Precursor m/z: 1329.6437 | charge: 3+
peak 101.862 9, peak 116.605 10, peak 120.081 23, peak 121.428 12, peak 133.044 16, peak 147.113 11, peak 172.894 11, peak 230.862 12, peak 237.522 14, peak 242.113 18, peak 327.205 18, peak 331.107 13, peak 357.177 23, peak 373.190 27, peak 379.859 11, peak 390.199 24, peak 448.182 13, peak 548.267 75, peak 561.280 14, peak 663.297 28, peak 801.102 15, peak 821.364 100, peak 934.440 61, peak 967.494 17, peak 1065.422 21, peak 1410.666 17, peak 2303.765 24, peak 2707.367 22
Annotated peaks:
y1: 147.11
y4: 390.20
y6: 548.27
y7: 663.30
y9: 821.36
y10: 934.44
y20^2+: 967.49
b4: 448.18
b5: 561.28
b3-H2O: 331.11
internal-PSG: 242.11
internal-LEN: 357.18
internal-C[Carbamidomethyl]VL: 373.19
Imm-F: 120.08
Imm-C(cam): 133.04
Peptide call: STC[Carbamidomethyl]VLFGDGAGAALLENTFEPSGLGLC[Carbamidomethyl]TTILGTDGTGADK (prob. 60%)
Neutral mass: 3985.909 Da

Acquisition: Cell pellets lysed in SDS/DTT with heating and sonication, FASP digestion with trypsin, desalted; nanoLC on a 50 cm C18 column with a 90 min gradient; Q Exactive data-dependent top-10 HCD. Conditions of this sample: material: cell pellet. The digestion used trypsin. The data come from Q Exactive.